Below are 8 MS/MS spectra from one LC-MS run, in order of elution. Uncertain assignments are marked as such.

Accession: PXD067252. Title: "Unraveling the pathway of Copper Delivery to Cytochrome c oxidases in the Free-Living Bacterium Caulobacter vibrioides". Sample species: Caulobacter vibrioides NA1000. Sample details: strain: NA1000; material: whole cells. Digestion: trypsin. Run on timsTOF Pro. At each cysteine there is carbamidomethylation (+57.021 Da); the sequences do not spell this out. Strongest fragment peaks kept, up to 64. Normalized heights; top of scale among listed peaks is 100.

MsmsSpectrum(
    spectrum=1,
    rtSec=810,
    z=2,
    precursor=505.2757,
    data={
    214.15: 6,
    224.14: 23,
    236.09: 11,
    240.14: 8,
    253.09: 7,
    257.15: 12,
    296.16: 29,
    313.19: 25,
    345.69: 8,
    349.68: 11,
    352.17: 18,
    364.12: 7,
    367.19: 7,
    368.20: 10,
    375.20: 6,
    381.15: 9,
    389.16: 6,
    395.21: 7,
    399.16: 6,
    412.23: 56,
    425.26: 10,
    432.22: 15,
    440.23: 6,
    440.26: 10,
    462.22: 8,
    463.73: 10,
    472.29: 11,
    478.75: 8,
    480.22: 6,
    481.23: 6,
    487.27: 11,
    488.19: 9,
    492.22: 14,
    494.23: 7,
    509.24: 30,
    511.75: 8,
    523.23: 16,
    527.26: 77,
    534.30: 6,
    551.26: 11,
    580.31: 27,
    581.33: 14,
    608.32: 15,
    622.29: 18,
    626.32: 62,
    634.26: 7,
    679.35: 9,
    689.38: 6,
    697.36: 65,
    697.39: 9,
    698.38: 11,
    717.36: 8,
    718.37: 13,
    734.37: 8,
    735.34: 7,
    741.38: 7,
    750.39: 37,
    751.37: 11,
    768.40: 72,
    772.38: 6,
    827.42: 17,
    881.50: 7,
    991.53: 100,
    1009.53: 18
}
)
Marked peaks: y3 +HQK at 412.23 | y4 +N[Deamidated] at 527.26 | y5 +V at 626.32 | y6 +A at 697.36 | y7 +A at 768.40 | b3 +QLA at 313.19 | b8(2+) at 432.22 | y3-NH3 at 395.21 | y4-H2O at 509.24 | y7-NH3 at 751.37 | b2-H2O at 224.14 | b6-H2O at 580.31 | b7-H2O at 717.36 | a2 at 214.15 | p at 1009.53 | internal N[Deamidated]H at 253.09 | internal N[Deamidated]HQ at 381.15 | internal VN[Deamidated]HQ at 480.22
Peptide: QLAAVN[Deamidated]HQK 0.99
PTMs: deamidation on N6
Monoisotopic mass: 1008.5352 Da
Precursor error: +1.6 ppm
Bond coverage: 6 of 8
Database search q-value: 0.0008
Species: Caulobacter vibrioides

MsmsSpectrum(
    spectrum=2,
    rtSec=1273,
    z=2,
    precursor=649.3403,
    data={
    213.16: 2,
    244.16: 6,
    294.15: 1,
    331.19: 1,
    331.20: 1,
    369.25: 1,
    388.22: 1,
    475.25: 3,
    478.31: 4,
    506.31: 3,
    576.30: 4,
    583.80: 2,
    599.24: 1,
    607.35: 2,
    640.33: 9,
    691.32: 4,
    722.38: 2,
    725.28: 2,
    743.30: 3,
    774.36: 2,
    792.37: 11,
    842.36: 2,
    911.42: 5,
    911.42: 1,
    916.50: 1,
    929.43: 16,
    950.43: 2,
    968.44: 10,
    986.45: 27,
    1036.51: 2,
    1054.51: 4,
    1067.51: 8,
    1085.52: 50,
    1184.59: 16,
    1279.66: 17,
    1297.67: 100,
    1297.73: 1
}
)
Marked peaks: y2 +PK at 244.16 | y3 +S at 331.20 | y4 +G at 388.22 | y5 +S at 475.25 | y6 +T at 576.30 | y7 +D at 691.32 | y8 +T at 792.37 | y9 +H at 929.43 | y10 +G at 986.45 | y11 +V at 1085.52 | y12 +V at 1184.59 | b2 +IV at 213.16 | b4 +VG at 369.25 | b5 +H at 506.31 | b6 +T at 607.35 | b7 +D at 722.38 | b11 at 1054.51 | y8-H2O at 774.36 | y9-H2O at 911.42 | y10-H2O at 968.44 | y11-H2O at 1067.51 | y12-H2O(2+) at 583.80 | b11-H2O at 1036.51 | a5 at 478.31 | p-H2O(2+) at 640.33 | p at 1297.67 | internal VGH at 294.15
Peptide: IVVGHTDTSGSPK 0.99
PTMs: none
Monoisotopic mass: 1296.6674 Da
Precursor error: -1.0 ppm
Bond coverage: 11 of 12
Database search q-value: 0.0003
Species: Caulobacter vibrioides

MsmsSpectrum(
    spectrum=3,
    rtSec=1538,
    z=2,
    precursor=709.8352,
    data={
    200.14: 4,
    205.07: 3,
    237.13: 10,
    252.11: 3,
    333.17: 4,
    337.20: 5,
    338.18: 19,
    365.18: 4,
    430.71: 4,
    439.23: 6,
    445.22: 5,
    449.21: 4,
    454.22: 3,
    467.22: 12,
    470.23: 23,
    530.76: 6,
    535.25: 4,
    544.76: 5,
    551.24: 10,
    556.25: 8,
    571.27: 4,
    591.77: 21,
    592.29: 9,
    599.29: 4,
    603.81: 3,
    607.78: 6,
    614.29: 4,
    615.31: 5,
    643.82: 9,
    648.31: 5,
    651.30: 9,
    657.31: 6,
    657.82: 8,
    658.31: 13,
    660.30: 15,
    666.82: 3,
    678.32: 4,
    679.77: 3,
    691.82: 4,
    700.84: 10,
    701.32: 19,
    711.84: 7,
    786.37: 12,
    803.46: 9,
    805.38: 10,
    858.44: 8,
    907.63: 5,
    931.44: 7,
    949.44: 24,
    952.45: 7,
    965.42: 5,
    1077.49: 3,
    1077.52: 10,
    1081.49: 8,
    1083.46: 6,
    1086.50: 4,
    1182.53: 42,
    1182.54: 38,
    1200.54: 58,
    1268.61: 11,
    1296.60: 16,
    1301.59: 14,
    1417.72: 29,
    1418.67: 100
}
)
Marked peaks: y3 +NIS at 333.17 | y4 +H at 470.23 | y7 +TAY at 805.38 | y8 +F at 952.45 | y9 +E at 1081.49 | y10 +T at 1182.54 | y10(2+) at 591.77 | y11(2+) +H at 660.30 | b2 +VH at 237.13 | b3 +T at 338.18 | b4 +E at 467.22 | b5 +F at 614.29 | b7 +TA at 786.37 | b8 +Y at 949.44 | b9 +H at 1086.50 | b10 +N at 1200.54 | b11(2+) +I at 657.31 | y11-H2O at 1301.59 | y11-H2O(2+) at 651.30 | b4-H2O at 449.21 | b8-H2O at 931.44 | b10-H2O at 1182.53 | b11-NH3 at 1296.60 | b11-H2O(2+) at 648.31 | p-H2O(2+) at 700.84 | p-NH3(2+) at 701.32 | p at 1418.67 | internal HN at 252.11
Peptide: VHTEFTAYHNIS 0.50 or VHTEFTAYHNLS 0.50
Leucine and isoleucine cannot be told apart here.

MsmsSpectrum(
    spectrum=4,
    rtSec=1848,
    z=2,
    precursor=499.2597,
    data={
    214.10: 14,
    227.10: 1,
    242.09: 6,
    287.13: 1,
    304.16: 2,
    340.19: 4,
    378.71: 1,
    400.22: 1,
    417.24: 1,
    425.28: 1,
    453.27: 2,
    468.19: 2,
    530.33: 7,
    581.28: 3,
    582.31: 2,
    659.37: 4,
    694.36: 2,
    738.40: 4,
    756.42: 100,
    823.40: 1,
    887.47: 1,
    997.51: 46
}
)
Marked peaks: no ion series assigned
Peptide: unknown

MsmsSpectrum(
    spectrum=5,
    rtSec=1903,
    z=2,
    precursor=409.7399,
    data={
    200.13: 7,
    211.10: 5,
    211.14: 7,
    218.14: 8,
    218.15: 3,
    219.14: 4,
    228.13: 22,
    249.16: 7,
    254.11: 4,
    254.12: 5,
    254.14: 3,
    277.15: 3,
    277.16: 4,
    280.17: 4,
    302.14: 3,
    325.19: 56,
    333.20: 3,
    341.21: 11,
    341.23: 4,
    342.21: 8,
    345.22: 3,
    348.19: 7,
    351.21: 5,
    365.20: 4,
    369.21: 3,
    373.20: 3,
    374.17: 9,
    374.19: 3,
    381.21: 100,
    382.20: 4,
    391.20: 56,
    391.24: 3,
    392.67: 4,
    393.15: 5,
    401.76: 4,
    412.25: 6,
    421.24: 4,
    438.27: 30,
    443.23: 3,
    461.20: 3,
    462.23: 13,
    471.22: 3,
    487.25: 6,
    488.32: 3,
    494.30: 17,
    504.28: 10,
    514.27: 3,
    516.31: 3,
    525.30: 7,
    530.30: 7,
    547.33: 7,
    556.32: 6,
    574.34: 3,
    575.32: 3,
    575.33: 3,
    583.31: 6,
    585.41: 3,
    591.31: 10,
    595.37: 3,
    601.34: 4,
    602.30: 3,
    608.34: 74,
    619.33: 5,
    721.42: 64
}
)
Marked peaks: y2 +AK at 218.15 | y3 +Y at 381.21 | y4 +I at 494.30 | y5 +N at 608.34 | y6 +I at 721.42 | b2 +PI at 211.14 | b3 +N at 325.19 | b4 +I at 438.27 | b5 +Y at 601.34 | y5-NH3 at 591.31 | b4-NH3 at 421.24 | internal IN at 228.13 | internal INI at 341.21 | internal IYA at 348.19 | internal NIY at 391.20 | internal INIY at 504.28
Peptide: PINIYAK 0.98
PTMs: none
Monoisotopic mass: 817.4698 Da
Precursor error: -5.5 ppm
Bond coverage: 5 of 6
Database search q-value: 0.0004
Species: Caulobacter vibrioides

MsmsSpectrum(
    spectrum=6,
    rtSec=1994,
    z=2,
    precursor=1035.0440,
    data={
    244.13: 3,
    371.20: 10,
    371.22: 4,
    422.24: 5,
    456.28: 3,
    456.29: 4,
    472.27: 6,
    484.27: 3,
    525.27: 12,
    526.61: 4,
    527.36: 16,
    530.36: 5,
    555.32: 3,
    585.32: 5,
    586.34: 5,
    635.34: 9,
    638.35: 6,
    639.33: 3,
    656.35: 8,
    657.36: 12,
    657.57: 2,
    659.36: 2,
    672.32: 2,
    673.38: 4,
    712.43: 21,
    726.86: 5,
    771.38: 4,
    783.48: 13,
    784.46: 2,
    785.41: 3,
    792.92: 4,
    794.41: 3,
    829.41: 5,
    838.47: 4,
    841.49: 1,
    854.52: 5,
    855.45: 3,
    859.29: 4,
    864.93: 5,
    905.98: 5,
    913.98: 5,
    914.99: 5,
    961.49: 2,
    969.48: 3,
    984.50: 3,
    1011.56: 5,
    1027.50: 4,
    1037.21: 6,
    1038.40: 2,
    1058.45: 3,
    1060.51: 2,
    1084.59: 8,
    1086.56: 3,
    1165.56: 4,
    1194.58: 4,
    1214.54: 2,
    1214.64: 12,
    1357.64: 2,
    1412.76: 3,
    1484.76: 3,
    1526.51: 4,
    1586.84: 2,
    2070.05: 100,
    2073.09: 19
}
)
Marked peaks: y5 at 527.36 | y7 +GQ at 712.43 | y8 +A at 783.48 | y9 +A at 854.52 | y11 +TE at 1084.59 | y15 at 1484.76 | y18(2+) +QLT at 913.98 | b3 +IEQ at 371.20 | b4 +L at 484.27 | b5 +T at 585.32 | b6 +A at 656.35 | b7 +Q[Deamidated] at 785.41 | b13 at 1357.64 | y19-H2O(2+) at 969.48 | b6-H2O at 638.35 | b6-NH3 at 639.33
Peptide: IEQLTAQ[Deamidated]AETEAAGQPAVIK 0.45 or IEQLTAQAETEAAGQPAVIK via the M+1 peak 0.35
The extra dalton could be deamidation or an isotope peak.
Species: Caulobacter vibrioides

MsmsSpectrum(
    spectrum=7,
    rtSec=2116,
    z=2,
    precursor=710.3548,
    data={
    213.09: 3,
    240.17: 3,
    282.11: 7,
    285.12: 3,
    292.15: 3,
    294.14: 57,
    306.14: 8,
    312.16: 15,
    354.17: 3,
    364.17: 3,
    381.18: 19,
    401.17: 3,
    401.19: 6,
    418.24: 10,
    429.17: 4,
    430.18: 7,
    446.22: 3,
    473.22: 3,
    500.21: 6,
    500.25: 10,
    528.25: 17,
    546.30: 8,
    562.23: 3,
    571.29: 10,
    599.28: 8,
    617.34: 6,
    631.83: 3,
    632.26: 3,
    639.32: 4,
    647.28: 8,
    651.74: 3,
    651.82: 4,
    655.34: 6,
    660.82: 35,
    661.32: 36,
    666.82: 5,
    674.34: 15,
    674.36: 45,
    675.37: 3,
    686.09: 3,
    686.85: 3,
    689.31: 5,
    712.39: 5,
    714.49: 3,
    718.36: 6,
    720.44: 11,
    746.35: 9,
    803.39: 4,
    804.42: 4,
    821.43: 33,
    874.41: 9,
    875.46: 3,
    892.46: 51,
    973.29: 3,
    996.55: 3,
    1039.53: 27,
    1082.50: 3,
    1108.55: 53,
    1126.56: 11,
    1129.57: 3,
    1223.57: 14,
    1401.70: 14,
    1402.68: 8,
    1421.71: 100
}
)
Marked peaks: y4 at 418.24 | y5 +Q at 546.30 | y6 +A at 617.34 | y7 +G at 674.36 | y8 +F at 821.43 | y9 +A at 892.46 | y10 +F at 1039.53 | y11 +S[Dehydrated] at 1108.55 | y12 +D at 1223.57 | y13(2+) +P at 660.82 | b3 +VPD at 312.16 | b4 +S[Dehydrated] at 381.18 | b5 +F at 528.25 | b6 +A at 599.28 | b7 +F at 746.35 | b9 +GA at 874.41 | y13-H2O(2+) at 651.82 | b3-H2O at 294.14 | a5 at 500.25 | a6 at 571.29 | a7 at 718.36 | internal PD at 213.09 | internal PDS[Dehydrated] at 282.11 | internal PDS[Dehydrated]F at 429.17 | internal PDS[Dehydrated]FA at 500.21 | internal PDS[Dehydrated]FAF at 647.28 | y13(2+) iso1 at 661.32
Peptide: VPDS[Dehydrated]FAFGAQSVGR 0.85 or VPD[Dehydrated]SFAFGAQSVGR 0.05
These differ only in where the modification sits.
PTMs: dehydration on S4
Monoisotopic mass: 1418.6943 Da
Precursor error: +0.6 ppm
Bond coverage: 10 of 13
Species: Caulobacter vibrioides

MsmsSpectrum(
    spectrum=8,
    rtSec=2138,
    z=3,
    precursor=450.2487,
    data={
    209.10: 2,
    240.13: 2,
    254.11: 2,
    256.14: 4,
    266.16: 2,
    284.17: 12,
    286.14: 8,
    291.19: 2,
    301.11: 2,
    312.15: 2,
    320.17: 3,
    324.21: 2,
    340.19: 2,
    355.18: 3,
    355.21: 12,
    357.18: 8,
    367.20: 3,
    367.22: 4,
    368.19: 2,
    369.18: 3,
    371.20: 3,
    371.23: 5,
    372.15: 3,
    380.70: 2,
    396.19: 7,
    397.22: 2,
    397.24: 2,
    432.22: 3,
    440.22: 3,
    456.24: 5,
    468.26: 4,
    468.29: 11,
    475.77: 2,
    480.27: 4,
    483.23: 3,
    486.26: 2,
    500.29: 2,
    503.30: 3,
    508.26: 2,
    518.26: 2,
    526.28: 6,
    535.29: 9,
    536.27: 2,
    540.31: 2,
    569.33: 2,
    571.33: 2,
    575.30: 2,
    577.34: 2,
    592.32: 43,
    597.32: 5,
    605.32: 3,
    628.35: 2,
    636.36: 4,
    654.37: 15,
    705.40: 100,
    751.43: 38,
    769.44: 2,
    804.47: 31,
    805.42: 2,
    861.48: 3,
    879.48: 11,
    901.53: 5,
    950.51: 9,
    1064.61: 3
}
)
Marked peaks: y2 +HK at 284.17 | y3 +A at 355.21 | y4 +L at 468.29 | y5 +W at 654.37 | y6 +P at 751.43 | y8 +GA at 879.48 | y9 +A at 950.51 | y9(2+) at 475.77 | b3 +IGD at 286.14 | y2-H2O at 266.16 | y7-NH3 at 805.42 | internal GDIA at 357.18 | internal PWL at 397.22 | internal APWL at 468.26 | internal WLAH at 508.26 | internal PWLAH at 605.32
Peptide: IGDIAGAPWLAHK 0.99
PTMs: none
Monoisotopic mass: 1347.7299 Da
Precursor error: -4.2 ppm
Bond coverage: 8 of 12
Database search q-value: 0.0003
Species: Caulobacter vibrioides